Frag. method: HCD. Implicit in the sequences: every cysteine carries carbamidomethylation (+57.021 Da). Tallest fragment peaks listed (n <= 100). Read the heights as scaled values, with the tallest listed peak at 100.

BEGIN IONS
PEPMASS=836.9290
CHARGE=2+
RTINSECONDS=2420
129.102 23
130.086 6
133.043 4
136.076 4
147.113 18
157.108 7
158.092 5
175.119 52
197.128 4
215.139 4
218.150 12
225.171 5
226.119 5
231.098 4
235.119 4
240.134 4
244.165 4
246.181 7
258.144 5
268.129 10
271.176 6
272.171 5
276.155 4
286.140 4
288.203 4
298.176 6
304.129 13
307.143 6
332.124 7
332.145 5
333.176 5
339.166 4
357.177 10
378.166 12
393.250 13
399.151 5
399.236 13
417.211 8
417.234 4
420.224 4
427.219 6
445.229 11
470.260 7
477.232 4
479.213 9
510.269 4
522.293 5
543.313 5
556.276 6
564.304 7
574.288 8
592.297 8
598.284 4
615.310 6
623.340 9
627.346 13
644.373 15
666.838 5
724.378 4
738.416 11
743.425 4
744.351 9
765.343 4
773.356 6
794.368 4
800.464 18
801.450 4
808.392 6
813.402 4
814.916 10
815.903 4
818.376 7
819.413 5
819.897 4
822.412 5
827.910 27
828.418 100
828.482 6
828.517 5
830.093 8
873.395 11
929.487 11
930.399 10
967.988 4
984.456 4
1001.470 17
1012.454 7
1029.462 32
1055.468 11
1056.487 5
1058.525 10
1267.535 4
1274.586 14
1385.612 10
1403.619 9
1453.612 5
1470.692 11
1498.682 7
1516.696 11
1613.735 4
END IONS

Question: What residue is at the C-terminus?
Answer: R = arginine.

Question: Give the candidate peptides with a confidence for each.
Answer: RLESEEEGVPSTAIR (confidence 99%)

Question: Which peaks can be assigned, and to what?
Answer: 157.108 y1-H2O, 158.092 y1-NH3, 175.119 y1, 268.129 int. EGV-H2O, 271.176 y2-NH3, 286.140 int. EGV, 288.203 y2, 357.177 int. PSTA, 399.236 b3, 470.260 int. PSTAI, 598.284 b5-NH3, 615.310 b5, 627.346 y6-NH3, 644.373 y6, 744.351 b6, 800.464 y8, 828.418 precursor-NH3 2+, 873.395 b7, 1012.454 b9-NH3

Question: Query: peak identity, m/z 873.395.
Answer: Peak m/z 873.395 -> b7: the first 7 residues (RLESEEE), charge 1+.

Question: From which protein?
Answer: Cyclin-dependent kinase 1 (CDK1, P06493), residues 36 to 50.

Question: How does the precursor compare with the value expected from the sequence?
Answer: The theoretical value, m/z 836.9287, yields a relative error of +0.4 ppm.

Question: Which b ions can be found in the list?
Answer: b3, b5, b6 and b7.